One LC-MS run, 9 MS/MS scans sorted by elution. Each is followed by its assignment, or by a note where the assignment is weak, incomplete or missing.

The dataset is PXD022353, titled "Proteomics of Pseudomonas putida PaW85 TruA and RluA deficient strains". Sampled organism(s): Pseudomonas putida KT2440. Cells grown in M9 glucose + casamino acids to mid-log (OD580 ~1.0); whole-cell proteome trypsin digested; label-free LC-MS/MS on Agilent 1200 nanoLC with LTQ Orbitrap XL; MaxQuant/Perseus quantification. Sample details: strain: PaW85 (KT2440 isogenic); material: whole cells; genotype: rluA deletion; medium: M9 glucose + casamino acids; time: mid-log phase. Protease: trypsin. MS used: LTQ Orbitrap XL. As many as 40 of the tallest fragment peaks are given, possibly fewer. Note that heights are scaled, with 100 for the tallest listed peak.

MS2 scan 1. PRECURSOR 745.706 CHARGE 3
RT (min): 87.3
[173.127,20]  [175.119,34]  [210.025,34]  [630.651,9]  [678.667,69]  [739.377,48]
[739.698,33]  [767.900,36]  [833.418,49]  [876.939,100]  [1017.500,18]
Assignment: SISGHSMGGHGALVC[Carbamidomethyl]ALRNPGR at M+1 - 0.60
Observed mass: 2234.096 Da (M+1 peak)
Peak identities: 173.127 a2; 175.119 y1; 678.667 y20^3; 739.377 precursor-H2O^3; 739.698 precursor-NH3^3; 767.900 y15^2; 833.418 y16^2; 876.939 y17^2; 1017.500 y20^2

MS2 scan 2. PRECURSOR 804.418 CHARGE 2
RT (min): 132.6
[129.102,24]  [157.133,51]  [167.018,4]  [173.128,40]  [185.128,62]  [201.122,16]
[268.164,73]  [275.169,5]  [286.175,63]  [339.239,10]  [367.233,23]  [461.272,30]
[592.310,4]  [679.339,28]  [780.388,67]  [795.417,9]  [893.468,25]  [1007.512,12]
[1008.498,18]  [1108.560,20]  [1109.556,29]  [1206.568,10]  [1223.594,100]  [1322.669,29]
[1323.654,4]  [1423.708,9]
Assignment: ALTVNTN[Deamidated]ITSMSVQK - 0.75; alternatively ALTVN[Deamidated]TNITSMSVQK - 0.20
The doubt is over which residue is modified.
Organism: Pseudomonas putida | Observed mass: 1606.821 Da
Peak identities (first sequence): 129.102 y1-H2O; 157.133 a2; 173.128 int. TV-CO; 185.128 b2; 201.122 int. TV; 268.164 b3-H2O; 275.169 y2; 286.175 b3; 367.233 b4-H2O; 461.272 y4; 592.310 y5; 679.339 y6; 780.388 y7; 795.417 precursor-H2O^2; 893.468 y8; 1008.498 y9; 1109.556 y10; 1206.568 y11-NH3; 1223.594 y11; 1322.669 y12; 1423.708 y13

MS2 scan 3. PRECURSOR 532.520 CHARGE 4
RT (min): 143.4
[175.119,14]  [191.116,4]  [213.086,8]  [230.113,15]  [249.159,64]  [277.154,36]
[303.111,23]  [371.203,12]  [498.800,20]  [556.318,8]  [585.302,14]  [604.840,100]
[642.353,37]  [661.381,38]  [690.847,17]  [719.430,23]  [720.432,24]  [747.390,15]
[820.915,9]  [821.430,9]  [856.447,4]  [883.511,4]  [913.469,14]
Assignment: MGNLAFLGSHSVN[Deamidated]GVSALHSK - 0.85
Organism: Pseudomonas putida | Observed mass: 2126.051 Da
Peak identities: 303.111 b3; 371.203 y3; 642.353 y6; 690.847 y14^2; 747.390 b7; 820.915 y16^2; 856.447 y17^2; 913.469 y9

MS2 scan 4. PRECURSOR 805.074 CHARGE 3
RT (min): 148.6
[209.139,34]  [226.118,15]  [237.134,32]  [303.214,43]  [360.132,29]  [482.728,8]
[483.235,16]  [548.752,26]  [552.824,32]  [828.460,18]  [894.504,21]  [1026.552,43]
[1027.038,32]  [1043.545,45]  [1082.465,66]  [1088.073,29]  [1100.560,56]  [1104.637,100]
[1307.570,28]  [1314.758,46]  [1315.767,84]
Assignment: C[Carbamidomethyl]AQPARPEGDPQPLSYLLDKR at M+2 - 0.65; alternatively C[Carbamidomethyl]AQAPRPEGDPQPLSYLLDKR at M+2 - 0.20
More than one sequence is compatible with the scan.
Observed mass: 2412.200 Da (M+2 peak)
Peak identities (first sequence): 226.118 int. QP; 303.214 y2; 360.132 b3; 552.824 y9^2; 894.504 y7; 1026.552 y18^2; 1082.465 b10; 1104.637 y9; 1307.570 b12

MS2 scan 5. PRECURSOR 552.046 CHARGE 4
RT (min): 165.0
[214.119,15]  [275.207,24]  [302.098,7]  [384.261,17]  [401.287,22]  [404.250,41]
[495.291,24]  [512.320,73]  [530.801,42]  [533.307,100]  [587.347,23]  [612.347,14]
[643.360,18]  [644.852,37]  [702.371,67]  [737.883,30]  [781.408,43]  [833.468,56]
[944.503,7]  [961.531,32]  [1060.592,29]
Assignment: KALAQMSADDIVQSVKDSGLK at M+1 - 0.99
Organism: Pseudomonas putida | Observed mass: 2204.155 Da (M+1 peak)
Peak identities: 302.098 int. ADD; 384.261 b4; 404.250 y4; 495.291 b5-NH3; 512.320 b5; 530.801 y10^2; 587.347 y11^2; 643.360 b6; 644.852 y12^2; 702.371 y13^2; 737.883 y14^2; 781.408 y15^2; 833.468 y8; 944.503 y9-NH3; 961.531 y9; 1060.592 y10

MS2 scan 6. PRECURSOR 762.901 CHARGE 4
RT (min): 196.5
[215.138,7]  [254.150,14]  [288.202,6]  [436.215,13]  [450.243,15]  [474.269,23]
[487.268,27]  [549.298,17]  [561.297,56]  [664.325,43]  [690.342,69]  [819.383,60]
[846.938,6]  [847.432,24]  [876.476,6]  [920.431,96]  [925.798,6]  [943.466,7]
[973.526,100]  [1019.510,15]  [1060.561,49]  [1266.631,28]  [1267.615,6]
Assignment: AIHQPIKSTDLFGNTSYLSPIVDLSSSR at M+2 - 0.85
Organism: Pseudomonas putida | Observed mass: 3047.575 Da (M+2 peak)
Peak identities: 436.215 y4; 450.243 b4; 487.268 y9^2; 549.298 y5; 664.325 y6; 846.938 b16-H2O^2; 847.432 b16-NH3^2; 876.476 y8; 973.526 y9; 1060.561 y10

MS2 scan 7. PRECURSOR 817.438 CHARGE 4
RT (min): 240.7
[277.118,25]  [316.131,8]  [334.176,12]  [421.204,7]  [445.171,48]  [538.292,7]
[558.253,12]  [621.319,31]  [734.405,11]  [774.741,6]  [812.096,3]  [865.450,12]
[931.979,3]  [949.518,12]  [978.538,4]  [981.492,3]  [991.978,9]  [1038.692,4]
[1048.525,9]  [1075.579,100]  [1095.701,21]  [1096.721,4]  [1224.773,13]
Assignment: GYLSPYFVNKPDTM[Oxidation]VAELEGPLLLLVDKK at M+1 - 0.35; alternatively GYLSPYFVN[Deamidated]KPDTM[Oxidation]VAELEGPLLLLVDKK - 0.20
The extra dalton could be deamidation or an isotope peak.
Observed mass: 3265.723 Da (M+1 peak)
Peak identities (first sequence): 334.176 b3; 421.204 b4; 1038.692 y9; 1095.701 y10; 1224.773 y11

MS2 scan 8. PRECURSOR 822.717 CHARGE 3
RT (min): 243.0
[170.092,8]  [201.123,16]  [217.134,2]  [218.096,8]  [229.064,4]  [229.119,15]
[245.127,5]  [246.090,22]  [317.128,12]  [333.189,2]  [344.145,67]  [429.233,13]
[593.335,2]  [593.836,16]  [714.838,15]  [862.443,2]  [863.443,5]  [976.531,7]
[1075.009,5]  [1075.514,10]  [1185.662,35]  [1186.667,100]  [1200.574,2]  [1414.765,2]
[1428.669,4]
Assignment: NMAPFVELEWGHDAYQLMWK at M+1 - 0.60
Observed mass: 2465.129 Da (M+1 peak)
Peak identities: 218.096 a2; 229.064 b2-NH3; 246.090 b2; 317.128 b3; 333.189 y2; 1075.009 y17^2; 1075.514 y17^2 M+1

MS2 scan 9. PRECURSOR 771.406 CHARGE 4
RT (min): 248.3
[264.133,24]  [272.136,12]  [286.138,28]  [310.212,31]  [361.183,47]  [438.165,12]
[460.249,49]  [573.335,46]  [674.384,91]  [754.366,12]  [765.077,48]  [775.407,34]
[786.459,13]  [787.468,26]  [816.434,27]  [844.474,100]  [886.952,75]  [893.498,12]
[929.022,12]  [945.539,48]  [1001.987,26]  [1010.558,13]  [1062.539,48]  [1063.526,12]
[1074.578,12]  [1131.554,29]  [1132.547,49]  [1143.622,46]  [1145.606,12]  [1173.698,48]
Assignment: RN[Deamidated]GSLFVTWKPELGWYAETGLTLVGER at M+2 - 0.90
Organism: Pseudomonas putida | Observed mass: 3081.595 Da (M+2 peak)
Peak identities: 272.136 b2; 286.138 int. VGE; 361.183 y3; 460.249 y4; 573.335 y5; 674.384 y6; 775.407 b7; 787.468 y7; 844.474 y8; 886.952 b15^2; 945.539 y9; 1062.539 b9; 1074.578 y10; 1145.606 y11